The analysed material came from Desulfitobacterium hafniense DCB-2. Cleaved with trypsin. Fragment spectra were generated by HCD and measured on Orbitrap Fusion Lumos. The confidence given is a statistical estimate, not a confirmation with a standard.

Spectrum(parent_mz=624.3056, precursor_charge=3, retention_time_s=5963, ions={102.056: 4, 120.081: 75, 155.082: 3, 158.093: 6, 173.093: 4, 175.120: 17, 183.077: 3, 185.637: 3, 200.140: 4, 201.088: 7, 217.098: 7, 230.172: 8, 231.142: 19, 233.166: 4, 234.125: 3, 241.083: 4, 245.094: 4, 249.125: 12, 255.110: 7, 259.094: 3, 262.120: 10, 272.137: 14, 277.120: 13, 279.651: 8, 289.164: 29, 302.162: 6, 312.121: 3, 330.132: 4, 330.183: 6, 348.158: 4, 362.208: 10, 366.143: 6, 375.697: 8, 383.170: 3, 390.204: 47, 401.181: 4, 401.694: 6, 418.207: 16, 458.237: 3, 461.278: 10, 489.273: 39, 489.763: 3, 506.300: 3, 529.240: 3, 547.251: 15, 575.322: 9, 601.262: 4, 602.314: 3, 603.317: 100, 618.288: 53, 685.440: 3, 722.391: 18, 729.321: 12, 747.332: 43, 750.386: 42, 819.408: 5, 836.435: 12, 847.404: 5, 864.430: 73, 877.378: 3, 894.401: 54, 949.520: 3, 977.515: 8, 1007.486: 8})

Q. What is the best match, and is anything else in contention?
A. [TMT6plex]-C[Carbamidomethyl]VNFNIFEAEENR
Est. probability: 99%

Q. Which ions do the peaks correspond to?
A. 175.120 [y1], 289.164 [y2], 418.207 [y3], 547.251 [y4], 618.288 [y5], 747.332 [y6], 894.401 [y7], 1007.486 [y8], 390.204 [b1], 489.273 [b2], 603.317 [b3], 750.386 [b4], 864.430 [b5], 977.515 [b6], 158.093 [y1-NH3], 272.137 [y2-NH3], 401.181 [y3-NH3], 529.240 [y4-H2O], 601.262 [y5-NH3], 729.321 [y6-H2O], 877.378 [y7-NH3], 847.404 [b5-NH3], 362.208 [a1], 461.278 [a2], 575.322 [a3], 722.391 [a4], 836.435 [a5], 949.520 [a6], 173.093 [int. EA-CO], 183.077 [int. EA-H2O], 201.088 [int. EA], 234.125 [int. NF-CO], 241.083 [int. EE-H2O], 249.125 [int. FE-CO], 259.094 [int. EE], 262.120 [int. NF], 277.120 [int. FE], 312.121 [int. EAE-H2O], 330.132 [int. EAE], 348.158 [int. FEA], 102.056 [immonium E], 120.081 [immonium F], 230.172 [tag ion]

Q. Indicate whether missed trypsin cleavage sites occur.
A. No missed sites.

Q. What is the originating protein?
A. Dinitrogenase iron-molybdenum cofactor biosynthesis protein (Dhaf_1986, B8FRB1), residues 20 to 32.

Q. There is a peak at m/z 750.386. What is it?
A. The ion observed at m/z 750.386 is b4. It represents the first 4 residues (CVNF), charge 1+.